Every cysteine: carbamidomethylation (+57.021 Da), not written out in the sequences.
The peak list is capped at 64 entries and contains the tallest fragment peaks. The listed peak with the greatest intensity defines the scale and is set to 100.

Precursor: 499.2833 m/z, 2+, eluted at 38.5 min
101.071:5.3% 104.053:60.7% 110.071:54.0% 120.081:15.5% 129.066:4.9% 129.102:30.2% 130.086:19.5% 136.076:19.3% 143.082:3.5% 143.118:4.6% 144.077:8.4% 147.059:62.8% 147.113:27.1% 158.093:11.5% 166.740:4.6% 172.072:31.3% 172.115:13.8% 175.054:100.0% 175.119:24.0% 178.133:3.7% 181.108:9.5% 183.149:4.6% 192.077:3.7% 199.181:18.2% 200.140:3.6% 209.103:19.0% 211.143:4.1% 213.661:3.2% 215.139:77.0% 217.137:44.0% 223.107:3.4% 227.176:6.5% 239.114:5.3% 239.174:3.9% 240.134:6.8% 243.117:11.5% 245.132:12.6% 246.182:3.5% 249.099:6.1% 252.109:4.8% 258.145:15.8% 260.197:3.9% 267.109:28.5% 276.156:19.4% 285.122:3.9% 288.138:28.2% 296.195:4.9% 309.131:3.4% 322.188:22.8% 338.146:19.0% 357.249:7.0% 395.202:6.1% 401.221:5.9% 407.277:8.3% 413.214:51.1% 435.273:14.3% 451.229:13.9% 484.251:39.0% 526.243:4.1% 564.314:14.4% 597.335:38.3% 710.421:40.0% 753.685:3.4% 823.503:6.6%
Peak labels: 147.113 -> y1 +K, 276.156 -> y2 +E, 413.214 -> y3 +H, 484.251 -> y4 +A, 597.335 -> y5 +L, 710.421 -> y6 +L, 823.503 -> y7 +I, 175.054 -> b1 +(+43.01)-M, 288.138 -> b2 +I, 401.221 -> b3 +L, 129.102 -> y1-H2O, 130.086 -> y1-NH3, 258.145 -> y2-H2O, 395.202 -> y3-H2O, 147.059 -> a1, 181.108 -> int(AH-CO), 199.181 -> int(IL-CO), 209.103 -> int(AH), 227.176 -> int(IL), 239.114 -> int(HE-CO), 249.099 -> int(HE-H2O), 267.109 -> int(HE), 322.188 -> int(LAH), 338.146 -> int(AHE), 435.273 -> int(LLAH), 451.229 -> int(LAHE), 104.053 -> imm M, 110.071 -> imm H
Assignment: (+43.01)-MILLAHEK, probability 99%
Modified residues: carbamylation on the N-terminus | Elemental formula: C44H76N12O12S | Calculated mass: 996.5426 Da | Precursor neutral mass: 996.552 Da | Residues whose order the peaks leave open: none

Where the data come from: Sample origin: Homo sapiens. Recorded for this sample: clinical group: histologically normal; time: adult; material: CD4+ T cells; extract: basic reversed-phase peptide fractionation; method: basic reversed-phase fractionation, LTQ Orbitrap Velos; fraction: 20. Enzymatic digestion was performed using trypsin. For these spectra the fragmentation method was HCD.